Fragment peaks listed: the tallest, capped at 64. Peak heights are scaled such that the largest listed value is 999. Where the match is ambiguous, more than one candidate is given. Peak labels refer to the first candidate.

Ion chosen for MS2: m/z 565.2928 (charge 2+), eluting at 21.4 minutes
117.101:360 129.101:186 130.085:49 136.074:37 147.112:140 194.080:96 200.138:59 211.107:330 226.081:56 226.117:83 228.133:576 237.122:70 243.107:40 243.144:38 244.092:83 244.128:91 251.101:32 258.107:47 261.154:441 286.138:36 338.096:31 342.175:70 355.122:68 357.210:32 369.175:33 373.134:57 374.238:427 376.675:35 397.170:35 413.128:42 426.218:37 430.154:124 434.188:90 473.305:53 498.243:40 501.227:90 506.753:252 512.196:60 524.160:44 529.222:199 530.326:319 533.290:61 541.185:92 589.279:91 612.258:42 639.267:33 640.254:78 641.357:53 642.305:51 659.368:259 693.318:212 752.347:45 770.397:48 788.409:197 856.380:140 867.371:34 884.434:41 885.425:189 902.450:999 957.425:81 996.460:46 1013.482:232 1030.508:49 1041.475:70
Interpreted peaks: 147.11 y1+ +K | 261.15 y2+ +N | 374.24 y3+ +I | 473.31 y4+ +V | 530.33 y5+ +G | 659.37 y6+ +E | 788.41 y7+ +E | 902.45 y8+ +N | 1030.51 y9+ +Q | 228.13 b2+ +VQ | 342.18 b3+ +N | 129.10 y1-H2O+ | 130.09 y1-NH3+ | 243.14 y2-H2O+ | 244.13 y2-NH3+ | 357.21 y3-NH3+ | 641.36 y6-H2O+ | 770.40 y7-H2O+ | 884.43 y8-H2O+ | 885.43 y8-NH3+ | 1013.48 y9-NH3+ | 506.75 y9-H2O++ | 211.11 b2-NH3+ | 639.27 b6-H2O+ | 640.25 b6-NH3+ | 200.14 a2+ | 226.08 int(NE-H2O) | 243.11 int(QN) | 244.09 int(NE) | 286.14 int(EGV) | 355.12 int(NEE-H2O) | 373.13 int(NEE) | 430.15 int(NEEG)
Candidate: VQNEEGVINK
Match confidence: 99%
Other contenders: none in contention
Calculated monoisotopic mass: 1128.5775 Da
Precursor error: -5.7 ppm
Share of listed intensity explained: 70%
Bonds covered: 9 of 9
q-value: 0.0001
Source protein: Helicase HerA central domain-containing protein (Fjoh_3687, A5FDM3)
Position in protein: 386-395
Order taken from the database: none
Probably co-isolated: SSTYC(+57.02)TDVAK (2+), giving 533.29 y5+ | 693.32 y6+ | 856.38 y7+ | 957.43 y8+

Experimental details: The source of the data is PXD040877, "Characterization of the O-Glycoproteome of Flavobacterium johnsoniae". The sample material stems from Flavobacterium johnsoniae UW101. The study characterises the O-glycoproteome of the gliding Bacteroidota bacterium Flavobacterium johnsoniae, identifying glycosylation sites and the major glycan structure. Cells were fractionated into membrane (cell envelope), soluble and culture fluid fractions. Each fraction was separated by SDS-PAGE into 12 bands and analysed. Sample details: strain: UW101; material: soluble fraction; extract: SDS-PAGE gel bands, trypsin digest. Proteolysis: trypsin. Which instrument? Orbitrap Fusion Lumos.